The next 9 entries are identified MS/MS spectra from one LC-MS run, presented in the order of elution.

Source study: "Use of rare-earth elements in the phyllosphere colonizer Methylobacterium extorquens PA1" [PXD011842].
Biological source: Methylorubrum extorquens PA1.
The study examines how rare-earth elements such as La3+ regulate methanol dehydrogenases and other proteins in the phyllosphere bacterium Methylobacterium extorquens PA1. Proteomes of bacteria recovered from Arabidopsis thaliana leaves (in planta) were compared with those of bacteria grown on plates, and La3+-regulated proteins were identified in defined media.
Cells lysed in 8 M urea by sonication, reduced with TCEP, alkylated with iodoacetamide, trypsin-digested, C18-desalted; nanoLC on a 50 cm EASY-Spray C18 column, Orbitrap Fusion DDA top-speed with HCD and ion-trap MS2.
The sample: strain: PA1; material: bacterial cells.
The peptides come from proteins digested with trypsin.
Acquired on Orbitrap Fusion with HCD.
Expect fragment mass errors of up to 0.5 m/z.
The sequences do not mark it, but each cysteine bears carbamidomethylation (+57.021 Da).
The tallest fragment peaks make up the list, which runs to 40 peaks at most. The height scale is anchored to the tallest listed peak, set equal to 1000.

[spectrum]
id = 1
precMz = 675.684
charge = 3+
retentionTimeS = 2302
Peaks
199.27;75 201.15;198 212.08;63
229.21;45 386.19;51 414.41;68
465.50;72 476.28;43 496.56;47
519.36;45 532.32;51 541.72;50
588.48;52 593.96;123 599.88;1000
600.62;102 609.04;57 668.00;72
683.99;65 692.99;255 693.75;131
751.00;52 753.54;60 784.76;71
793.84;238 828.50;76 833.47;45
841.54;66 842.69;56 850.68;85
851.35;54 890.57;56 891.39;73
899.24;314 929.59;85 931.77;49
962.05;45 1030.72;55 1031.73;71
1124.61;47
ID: DLPNSNPASVTTGPVQGSRK (prob. 0.90)
Cleavages seen: 9 of 19; Source protein: Phosphomethylpyrimidine synthase (thiC, A0AAX3WLL3)
Marked peaks:
201.15 → a2
229.21 → b2
386.19 → y7^2+
465.50 → y9^2+
609.04 → y12^2+
683.99 → y14-H2O^2+
692.99 → y14^2+
753.54 → y7-H2O
793.84 → y16^2+
828.50 → y8
841.54 → y17-H2O^2+
850.68 → y17^2+
899.24 → y18^2+
929.59 → y9
1030.72 → y10

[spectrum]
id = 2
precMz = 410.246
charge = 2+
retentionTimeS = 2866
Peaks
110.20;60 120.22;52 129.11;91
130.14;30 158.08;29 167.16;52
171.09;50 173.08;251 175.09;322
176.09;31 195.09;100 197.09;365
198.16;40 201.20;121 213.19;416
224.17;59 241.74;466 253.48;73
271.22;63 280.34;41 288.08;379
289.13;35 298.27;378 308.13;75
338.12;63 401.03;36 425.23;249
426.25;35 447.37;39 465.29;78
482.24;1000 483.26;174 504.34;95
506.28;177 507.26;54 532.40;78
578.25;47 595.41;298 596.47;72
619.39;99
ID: (-17.03)-QILGHLR (prob. 0.99)
Cleavages seen: 5 of 6; Source protein: Large ribosomal subunit protein uL13 (rplM, A9W605)
Marked peaks:
110.20 → imm H
158.08 → y1-NH3
175.09 → y1
197.09 → a2
241.74 → y4^2+
271.22 → y2-NH3
288.08 → y2
298.27 → y5^2+
338.12 → b3
425.23 → y3
426.25 → y3 isotope
465.29 → y4-NH3
482.24 → y4
483.26 → y4 isotope
504.34 → a5
532.40 → b5
578.25 → y5-NH3
595.41 → y5
596.47 → y5 isotope

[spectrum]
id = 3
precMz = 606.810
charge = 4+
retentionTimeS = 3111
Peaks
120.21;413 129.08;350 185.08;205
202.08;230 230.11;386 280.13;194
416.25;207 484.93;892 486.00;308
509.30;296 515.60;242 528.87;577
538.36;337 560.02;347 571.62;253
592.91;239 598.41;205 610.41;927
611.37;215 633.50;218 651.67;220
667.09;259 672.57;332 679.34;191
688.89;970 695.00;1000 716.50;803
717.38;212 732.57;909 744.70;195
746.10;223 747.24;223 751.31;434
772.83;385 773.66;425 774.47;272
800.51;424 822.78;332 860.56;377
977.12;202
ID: NDIEGDHVIVLTTGQASDDRLR (prob. 0.99)
Cleavages seen: 11 of 21
Marked peaks:
202.08 → a2
230.11 → b2
280.13 → y4^2+
509.30 → y9^2+
560.02 → y10^2+
610.41 → y11^2+
667.09 → y12^2+
695.00 → y19^3+
716.50 → y13^2+
732.57 → y20^3+ or b14^2+
772.83 → y14^2+
822.78 → y15^2+
977.12 → y18^2+

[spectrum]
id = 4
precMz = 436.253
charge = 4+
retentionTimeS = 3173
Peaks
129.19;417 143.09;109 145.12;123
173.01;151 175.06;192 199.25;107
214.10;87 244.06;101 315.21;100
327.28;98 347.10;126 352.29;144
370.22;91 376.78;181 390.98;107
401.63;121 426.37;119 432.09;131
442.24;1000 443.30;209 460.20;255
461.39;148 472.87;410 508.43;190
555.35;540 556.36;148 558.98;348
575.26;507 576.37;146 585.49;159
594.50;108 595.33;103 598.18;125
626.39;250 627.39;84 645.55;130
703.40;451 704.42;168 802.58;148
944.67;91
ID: RGIDLATAAAVKDITAR (prob. 0.99)
Cleavages seen: 13 of 16
Marked peaks:
129.19 → a1
175.06 → y1
214.10 → b2
327.28 → b3
347.10 → y3
352.29 → y6^2+
426.37 → b9-H2O^2+
432.09 → prec-H2O^4+
442.24 → b4
460.20 → y4
472.87 → y9^2+
508.43 → y10^2+
555.35 → b5
556.36 → b5 isotope
558.98 → y11^2+
575.26 → y5
576.37 → y5 isotope
585.49 → y12-H2O^2+
594.50 → y12^2+
626.39 → b6
627.39 → b6 isotope
703.40 → y6
704.42 → y6 isotope
802.58 → y7
944.67 → y9

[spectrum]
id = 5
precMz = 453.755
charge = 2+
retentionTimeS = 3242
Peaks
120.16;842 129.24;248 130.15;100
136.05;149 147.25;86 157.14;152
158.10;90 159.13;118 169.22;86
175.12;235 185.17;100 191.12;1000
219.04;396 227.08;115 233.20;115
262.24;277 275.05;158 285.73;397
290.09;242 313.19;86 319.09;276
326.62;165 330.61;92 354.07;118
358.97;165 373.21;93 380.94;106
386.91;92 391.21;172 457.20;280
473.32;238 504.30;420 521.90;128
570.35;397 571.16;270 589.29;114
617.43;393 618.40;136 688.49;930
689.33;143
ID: AFALLESR (prob. 0.99)
Cleavages seen: 5 of 7
Marked peaks:
120.16 → imm F
157.14 → y1-H2O
175.12 → y1
191.12 → a2
219.04 → b2
262.24 → y2 or a3
290.09 → b3
373.21 → y3-H2O
391.21 → y3
504.30 → y4
617.43 → y5
618.40 → y5 isotope
688.49 → y6
689.33 → y6 isotope

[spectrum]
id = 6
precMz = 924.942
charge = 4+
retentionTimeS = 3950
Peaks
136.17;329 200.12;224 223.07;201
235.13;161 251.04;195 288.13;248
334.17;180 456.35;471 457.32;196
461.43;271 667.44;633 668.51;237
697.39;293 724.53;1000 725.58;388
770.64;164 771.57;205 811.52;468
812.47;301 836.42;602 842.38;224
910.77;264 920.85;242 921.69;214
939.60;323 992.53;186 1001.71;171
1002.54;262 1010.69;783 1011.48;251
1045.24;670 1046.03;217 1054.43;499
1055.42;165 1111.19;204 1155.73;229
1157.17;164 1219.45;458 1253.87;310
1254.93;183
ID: FDRVYGQQQVMAHQMSISMAQSYAQSGPNPALR (prob. 0.90)
Cleavages seen: 11 of 32; Source protein: DUF305 domain-containing protein (BK022_10350, A0A1S1P4X6)
Marked peaks:
136.17 → imm Y
235.13 → a2
288.13 → y2
334.17 → y6^2+
456.35 → y4
457.32 → y4 isotope
667.44 → y6
668.51 → y6 isotope
724.53 → y7
725.58 → y7 isotope
770.64 → b20^3+
811.52 → y8
812.47 → y8 isotope
842.38 → b22^3+
910.77 → b15^2+
939.60 → y9
1001.71 → b17-H2O^2+
1010.69 → y10 or b17^2+
1045.24 → b18-H2O^2+
1054.43 → b18^2+
1219.45 → b21^2+
1253.87 → b22-H2O^2+

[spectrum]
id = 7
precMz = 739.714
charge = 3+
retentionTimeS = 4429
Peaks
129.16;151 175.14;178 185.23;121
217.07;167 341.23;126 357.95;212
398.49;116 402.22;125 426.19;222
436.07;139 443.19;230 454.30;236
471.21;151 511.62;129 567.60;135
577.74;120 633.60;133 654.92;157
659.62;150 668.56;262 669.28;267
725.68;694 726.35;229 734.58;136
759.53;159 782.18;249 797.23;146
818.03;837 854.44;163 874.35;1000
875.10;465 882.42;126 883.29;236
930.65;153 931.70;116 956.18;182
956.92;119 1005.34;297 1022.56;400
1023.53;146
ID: AGDNILALLADQPEHQEQVR (prob. 0.99)
Cleavages seen: 10 of 19
Marked peaks:
129.16 → b2
175.14 → y1
402.22 → y3
471.21 → b5
633.60 → y10^2+
669.28 → y11^2+
725.68 → y12^2+
782.18 → y13^2+
874.35 → y15^2+
930.65 → y16^2+
1022.56 → y8
1023.53 → y8 isotope

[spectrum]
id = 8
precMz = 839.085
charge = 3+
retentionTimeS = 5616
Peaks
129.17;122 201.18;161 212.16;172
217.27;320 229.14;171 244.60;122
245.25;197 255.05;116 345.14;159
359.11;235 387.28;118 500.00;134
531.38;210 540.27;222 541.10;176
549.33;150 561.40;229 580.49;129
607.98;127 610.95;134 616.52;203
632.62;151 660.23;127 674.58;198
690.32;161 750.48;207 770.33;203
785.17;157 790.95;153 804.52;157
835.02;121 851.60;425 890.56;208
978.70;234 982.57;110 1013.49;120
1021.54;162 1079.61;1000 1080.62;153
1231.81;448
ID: KYGLVISDWNMEPMTGYELLR (prob. 0.90)
Cleavages seen: 7 of 20; Source protein: Response regulator (BK022_06525, A0A1S1P7M1)
Marked peaks:
201.18 → y3^2+
540.27 → y9^2+
561.40 → b5
674.58 → b6
750.48 → y6
851.60 → y7
982.57 → y8
1079.61 → y9
1080.62 → y9 isotope

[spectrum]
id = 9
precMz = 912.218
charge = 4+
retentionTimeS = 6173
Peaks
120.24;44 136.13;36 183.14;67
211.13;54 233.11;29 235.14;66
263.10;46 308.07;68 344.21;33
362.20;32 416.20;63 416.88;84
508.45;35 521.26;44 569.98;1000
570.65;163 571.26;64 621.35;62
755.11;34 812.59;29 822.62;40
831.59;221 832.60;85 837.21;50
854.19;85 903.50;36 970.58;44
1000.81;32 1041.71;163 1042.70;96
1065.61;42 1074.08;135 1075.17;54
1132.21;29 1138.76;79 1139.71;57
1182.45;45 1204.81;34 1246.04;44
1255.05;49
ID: VYFDWEDQKKQNPTGYFPYTPPLPLLYGLR (prob. 0.90)
Cleavages seen: 8 of 29
Marked peaks:
120.24 → imm F
136.13 → imm Y
235.14 → a2
263.10 → b2
508.45 → y4
569.98 → y10^2+
621.35 → y5
831.59 → y7
832.60 → y7 isotope
1000.81 → b16^2+
1041.71 → y9
1042.70 → y9 isotope
1074.08 → b17^2+
1138.76 → y10
1139.71 → y10 isotope